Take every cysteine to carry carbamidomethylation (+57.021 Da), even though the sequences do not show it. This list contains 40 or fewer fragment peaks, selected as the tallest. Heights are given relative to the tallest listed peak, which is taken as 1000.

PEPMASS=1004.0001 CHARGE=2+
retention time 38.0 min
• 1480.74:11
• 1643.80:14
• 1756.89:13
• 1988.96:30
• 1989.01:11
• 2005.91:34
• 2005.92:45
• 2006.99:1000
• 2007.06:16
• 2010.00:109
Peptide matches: {"SYLYSGNYKETLNAIDR": "60%"}
Measured neutral mass: 2005.986 Da
Interpreted peaks: {"y13": 1480.74, "y14": 1643.80, "y15": 1756.89, "prec": 2006.99}

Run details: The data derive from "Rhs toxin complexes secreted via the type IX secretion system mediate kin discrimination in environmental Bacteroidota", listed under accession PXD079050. The sample material stems from Chryseobacterium nematophagum. Recorded for this sample: material: culture supernatant (secreted proteins); time: overnight culture; extract: TCA precipitation. The sample was digested using trypsin. MS used: timsTOF HT.